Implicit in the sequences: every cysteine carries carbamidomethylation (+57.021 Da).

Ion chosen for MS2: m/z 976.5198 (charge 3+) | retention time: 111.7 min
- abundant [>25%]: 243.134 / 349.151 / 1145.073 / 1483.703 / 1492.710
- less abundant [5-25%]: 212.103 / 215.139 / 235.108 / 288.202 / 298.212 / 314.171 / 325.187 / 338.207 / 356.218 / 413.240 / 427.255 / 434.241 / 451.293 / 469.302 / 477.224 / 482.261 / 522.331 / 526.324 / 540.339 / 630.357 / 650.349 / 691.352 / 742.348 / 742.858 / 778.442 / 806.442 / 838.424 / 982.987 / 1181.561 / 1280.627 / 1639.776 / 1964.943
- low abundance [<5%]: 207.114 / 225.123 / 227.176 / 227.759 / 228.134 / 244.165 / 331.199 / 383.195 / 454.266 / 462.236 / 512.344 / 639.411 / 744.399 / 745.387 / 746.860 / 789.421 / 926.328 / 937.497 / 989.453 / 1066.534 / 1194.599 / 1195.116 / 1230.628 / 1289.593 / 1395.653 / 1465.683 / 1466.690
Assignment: ELLLAVPNLPLDGVPPGKDEDDNVEIR 99%
Mods: none; Formula: C129H211N33O44; Monoisotopic mass: 2926.5288 Da; Precursor error: +3.0 ppm; Intensity explained: 50%; From protein: Serine--tRNA ligase (serS, A1B4S2); Position in protein: 100-126; Species: Paracoccus denitrificans
Marked peaks:
y13: 1483.703
b2: 243.134
y21++: 1145.073
b3: 356.218
b5: 540.339
int PNLPLD: 650.349
a2: 215.139
y13++: 742.348
y15: 1639.776
int PNL: 325.187
b3-H2O: 338.207
int PN: 212.103
int PLDGV: 482.261
y5: 630.357
y18: 1964.943
b4: 469.302
b4-H2O: 451.293
b5-H2O: 522.331
int LLA: 298.212
y18++: 982.987
y2: 288.202
int LL: 227.176
y6: 745.387
a5: 512.344
int PLDG: 383.195
y11: 1289.593
b6: 639.411
y13-NH3: 1466.690
y13-H2O: 1465.683
b2-H2O: 225.123
y8: 989.453
y22++: 1194.599
int NL: 228.134
Likely co-fragmented peptide: YANLPDVDEVFTIGMNR [z=2] - b2 235.108, b3 349.151, b4 462.236, y4 477.224, y6 691.352, y7 838.424, y8 937.497, y9 1066.534, y10 1181.561, y11 1280.627, y12 1395.653, y13 1492.710

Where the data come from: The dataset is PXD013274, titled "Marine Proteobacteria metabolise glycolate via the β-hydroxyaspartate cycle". Material from Paracoccus denitrificans PD1222 was analysed. Sample conditions: strain: PD1222; material: cells; time: mid-exponential phase; extract: SDS lysate, tryptic peptides (SP3). Proteolysis was carried out with trypsin. MS used: Q Exactive.